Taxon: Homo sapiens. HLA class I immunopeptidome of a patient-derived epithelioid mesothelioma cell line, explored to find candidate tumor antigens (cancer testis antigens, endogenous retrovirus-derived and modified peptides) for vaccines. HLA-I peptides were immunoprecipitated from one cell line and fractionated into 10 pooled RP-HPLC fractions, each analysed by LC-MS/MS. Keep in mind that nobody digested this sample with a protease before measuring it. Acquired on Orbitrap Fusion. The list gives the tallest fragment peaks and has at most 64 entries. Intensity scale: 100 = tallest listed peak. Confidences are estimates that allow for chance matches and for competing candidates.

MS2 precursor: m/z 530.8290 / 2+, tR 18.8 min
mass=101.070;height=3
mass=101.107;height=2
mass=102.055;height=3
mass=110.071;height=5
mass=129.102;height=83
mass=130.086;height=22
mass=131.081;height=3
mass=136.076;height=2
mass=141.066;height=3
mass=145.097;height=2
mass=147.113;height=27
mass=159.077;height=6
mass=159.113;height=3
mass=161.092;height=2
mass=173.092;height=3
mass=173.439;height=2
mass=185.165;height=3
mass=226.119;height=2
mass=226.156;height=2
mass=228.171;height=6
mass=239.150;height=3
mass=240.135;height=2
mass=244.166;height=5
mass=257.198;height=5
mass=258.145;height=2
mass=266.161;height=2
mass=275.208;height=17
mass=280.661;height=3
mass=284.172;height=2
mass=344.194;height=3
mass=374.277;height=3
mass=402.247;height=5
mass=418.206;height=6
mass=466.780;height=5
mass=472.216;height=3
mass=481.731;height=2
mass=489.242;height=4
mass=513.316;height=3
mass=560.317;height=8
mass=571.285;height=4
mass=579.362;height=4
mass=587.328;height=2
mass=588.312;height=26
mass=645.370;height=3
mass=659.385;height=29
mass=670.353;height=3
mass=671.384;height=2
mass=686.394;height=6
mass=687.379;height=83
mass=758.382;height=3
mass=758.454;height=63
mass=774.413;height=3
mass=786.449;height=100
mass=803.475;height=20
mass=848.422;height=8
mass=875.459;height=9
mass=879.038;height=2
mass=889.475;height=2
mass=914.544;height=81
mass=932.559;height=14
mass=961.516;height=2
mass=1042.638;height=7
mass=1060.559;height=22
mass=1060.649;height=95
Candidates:
1. SSSRAVVVKK (0.99)
Modifications: none
Molecular formula: C45H85N15O14
Explained intensity: 78%
Bonds covered: 6 of 9
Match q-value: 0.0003
Marked peaks:
  786.449 b8
  1060.649 p
  687.379 b7
  129.102 y1-H2O
  914.544 b9
  758.454 a8
  659.385 a7
  147.113 y1
  588.312 b6
  130.086 y1-NH3
  275.208 y2
  560.317 a6
  418.206 b4
  228.171 internal-VK
  257.198 y2-H2O
  571.285 b6-NH3
  489.242 b5
  374.277 y3
  472.216 b5-NH3
  670.353 b7-NH3
  344.194 b7(2+)
  101.107 Imm-K